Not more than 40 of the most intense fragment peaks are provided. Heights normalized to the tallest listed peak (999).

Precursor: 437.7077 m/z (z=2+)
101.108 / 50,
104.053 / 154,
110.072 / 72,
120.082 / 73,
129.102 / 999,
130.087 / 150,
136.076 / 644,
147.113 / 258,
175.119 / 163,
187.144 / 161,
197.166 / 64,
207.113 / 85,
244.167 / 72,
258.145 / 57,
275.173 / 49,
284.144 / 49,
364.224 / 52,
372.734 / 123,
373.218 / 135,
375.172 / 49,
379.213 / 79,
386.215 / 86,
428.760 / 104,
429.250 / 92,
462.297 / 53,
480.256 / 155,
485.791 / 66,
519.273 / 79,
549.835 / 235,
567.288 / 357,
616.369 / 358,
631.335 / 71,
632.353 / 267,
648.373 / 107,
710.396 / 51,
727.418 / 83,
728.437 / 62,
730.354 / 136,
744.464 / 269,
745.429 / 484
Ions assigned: 175.119 [y1 +R] | 379.213 [y3 +GF] | 480.256 [y4 +T] | 567.288 [y5 +S] | 284.144 [y5(2+)] | 730.354 [y6 +Y] | 120.082 [immonium F] | 136.076 [immonium Y]
Putative peptide: GSYSTGFR [0.99]
Mods: none | Elemental formula: C38H55N11O13 | Mass error: +3.2 ppm | Bonds covered: 5 of 7 | Source protein: Outer membrane insertion C-terminal signal (Celly_1643, F0RAC3) | Taxon: Cellulophaga lytica | Residues whose order the peaks leave open: G1-S2, G6-F7

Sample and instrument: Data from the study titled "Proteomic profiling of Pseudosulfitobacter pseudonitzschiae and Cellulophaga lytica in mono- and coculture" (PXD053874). The study covers Cellulophaga lytica and Pseudosulfitobacter pseudonitzschiae. The study examines how coculture on agar affects the proteomes of the marine bacteria Pseudosulfitobacter pseudonitzschiae SW and Cellulophaga lytica PlyA2, which interact through microbial hitchhiking. Monocultures of each strain and cocultures were grown on rich marine agar, with four biological replicate plates per condition, and analysed by label-free shotgun proteomics. Cells harvested from RMAR agar plates, lysed in SDS/DTT buffer by sonication, digested using protein aggregation capture on microparticles; nano-LC (nLC1000) Orbitrap Exploris 480 data-dependent MS/MS, label-free quantification with MaxQuant. Recorded for this sample: material: cells from agar colonies; medium: RMAR agar (1.2% agar). Digested with trypsin. Note that the data were acquired on Orbitrap Exploris 480 with HCD fragmentation.